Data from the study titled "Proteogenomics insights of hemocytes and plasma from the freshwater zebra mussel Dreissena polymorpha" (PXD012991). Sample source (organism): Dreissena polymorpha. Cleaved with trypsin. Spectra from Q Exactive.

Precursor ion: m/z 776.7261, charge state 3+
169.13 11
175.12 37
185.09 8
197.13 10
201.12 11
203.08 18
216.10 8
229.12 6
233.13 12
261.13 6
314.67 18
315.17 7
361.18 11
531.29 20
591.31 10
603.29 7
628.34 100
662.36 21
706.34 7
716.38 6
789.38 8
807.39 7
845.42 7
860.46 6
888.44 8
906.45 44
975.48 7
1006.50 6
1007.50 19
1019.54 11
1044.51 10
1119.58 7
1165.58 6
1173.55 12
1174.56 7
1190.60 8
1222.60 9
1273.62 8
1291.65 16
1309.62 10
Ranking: {"KDLYAN(+0.98)TVLSGGTTMFPGIADR": 0.98}
Modifications: deamidation on N6 | Share of listed intensity explained: 66% | Cleavages seen: 12 of 21 | Neutral mass: 2327.156 Da
Peak labels: 628.34 -> y6, 906.45 -> b8, 175.12 -> y1, 531.29 -> y5, 1007.50 -> y9, 314.67 -> y6^2, 201.12 -> int TV, 1019.54 -> b9, 361.18 -> y3, 591.31 -> b5, 1309.62 -> y13, 1222.60 -> y12, 888.44 -> b8-18, 216.10 -> int GGT, 789.38 -> b7-18, 807.39 -> b7, 706.34 -> b6, 975.48 -> b19-18^2, 603.29 -> y12-17^2, 229.12 -> int DL, 1165.58 -> y11